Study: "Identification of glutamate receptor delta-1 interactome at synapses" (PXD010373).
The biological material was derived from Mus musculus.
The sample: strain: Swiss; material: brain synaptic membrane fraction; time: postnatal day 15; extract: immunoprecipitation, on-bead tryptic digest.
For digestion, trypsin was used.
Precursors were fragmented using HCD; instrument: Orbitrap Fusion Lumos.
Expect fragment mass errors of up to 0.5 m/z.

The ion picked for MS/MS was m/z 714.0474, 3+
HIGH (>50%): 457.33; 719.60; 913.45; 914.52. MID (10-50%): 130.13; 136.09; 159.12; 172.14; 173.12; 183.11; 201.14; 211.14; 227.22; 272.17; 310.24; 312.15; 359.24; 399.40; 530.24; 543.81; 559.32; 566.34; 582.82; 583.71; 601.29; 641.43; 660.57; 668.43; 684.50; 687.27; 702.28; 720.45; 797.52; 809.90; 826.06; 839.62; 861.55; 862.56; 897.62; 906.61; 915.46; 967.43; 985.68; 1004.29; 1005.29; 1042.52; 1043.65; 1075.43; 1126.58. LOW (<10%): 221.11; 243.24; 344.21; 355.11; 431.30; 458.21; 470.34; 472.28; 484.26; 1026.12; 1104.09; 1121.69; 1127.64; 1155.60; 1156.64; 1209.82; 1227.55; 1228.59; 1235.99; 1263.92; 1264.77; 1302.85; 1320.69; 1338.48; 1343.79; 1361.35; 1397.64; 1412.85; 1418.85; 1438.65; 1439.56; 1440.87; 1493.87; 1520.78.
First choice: LGGQTAIGVSTLEPEQSLSPR, 0.99
PTMs: none | Formula: C91H154N26O33 | Error: +1.5 ppm | Intensity explained: 41% | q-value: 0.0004 | Protein match: FERM, ARHGEF and pleckstrin domain-containing protein 2 (Farp2, Q91VS8)
Peaks accounted for: 211.14 b3-NH3+ | 272.17 y2+ | 344.21 y6++ | 359.24 y3+ | 399.40 b9++ | 457.33 b5+ | 458.21 b5+ isotope | 472.28 y4+ | 484.26 b11-H2O++ | 559.32 y5+ | 641.43 b7+ | 687.27 y6+ | 797.52 b9+ | 826.06 b17-H2O++ | 913.45 y8+ | 914.52 y8+ isotope | 985.68 y19++ or b11+ | 1042.52 y9+ | 1043.65 y9+ isotope | 1155.60 y10+ | 1227.55 b13+ | 1228.59 b13+ isotope | 1343.79 y12+